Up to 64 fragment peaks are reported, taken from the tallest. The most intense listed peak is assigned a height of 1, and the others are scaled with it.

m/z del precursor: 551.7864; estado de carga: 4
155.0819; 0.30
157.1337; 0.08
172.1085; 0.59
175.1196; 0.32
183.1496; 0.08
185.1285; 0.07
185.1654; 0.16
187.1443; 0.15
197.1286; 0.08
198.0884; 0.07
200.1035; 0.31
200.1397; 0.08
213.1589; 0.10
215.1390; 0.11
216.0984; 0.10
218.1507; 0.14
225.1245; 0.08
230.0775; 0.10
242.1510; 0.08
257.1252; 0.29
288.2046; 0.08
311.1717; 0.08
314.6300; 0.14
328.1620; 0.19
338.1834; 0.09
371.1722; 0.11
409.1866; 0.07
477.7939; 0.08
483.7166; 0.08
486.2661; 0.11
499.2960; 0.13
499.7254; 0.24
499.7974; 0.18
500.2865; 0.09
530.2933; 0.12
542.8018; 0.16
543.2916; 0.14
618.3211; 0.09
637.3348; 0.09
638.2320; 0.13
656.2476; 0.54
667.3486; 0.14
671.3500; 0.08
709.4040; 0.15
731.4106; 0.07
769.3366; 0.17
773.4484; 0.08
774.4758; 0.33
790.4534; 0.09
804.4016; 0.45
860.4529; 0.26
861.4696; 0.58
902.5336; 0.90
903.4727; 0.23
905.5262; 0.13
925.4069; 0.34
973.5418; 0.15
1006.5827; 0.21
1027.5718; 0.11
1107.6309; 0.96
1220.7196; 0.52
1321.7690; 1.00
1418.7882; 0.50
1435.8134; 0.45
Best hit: VDHGSC(+57.02)INTLTTHRPSPLAK (99%)
Modifications: carbamidomethylation on C6
Calculated monoisotopic mass: 2203.1168 Da
Precursor mass error: -0.1 ppm
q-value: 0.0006
Neutral mass: 2203.116 Da
Stretches of unproven order: V1-H3, S5-C6, H13-L18, A19-K20
Matched peaks: 200.1397 y2-H2O, 218.1507 y2, 409.1866 b4, 483.7166 b9-H2O^2, 618.3211 y17^3, 638.2320 b6-H2O, 656.2476 b6, 709.4040 y13-H2O^2, 769.3366 b7, 905.5262 y8, 1006.5827 y9, 1107.6309 y10, 1220.7196 y11, 1321.7690 y12, 1418.7882 y13-NH3, 1435.8134 y13

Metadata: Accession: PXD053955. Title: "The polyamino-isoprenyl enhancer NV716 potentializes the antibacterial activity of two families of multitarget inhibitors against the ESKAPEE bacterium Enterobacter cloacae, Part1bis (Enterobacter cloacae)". The sample under study is from Enterobacter cloacae. Digestion enzyme: trypsin. The mass spectrometer used for acquisition was Q Exactive Plus. Multiply charged fragments may be listed at their singly charged m/z, since the data were charge-deconvoluted.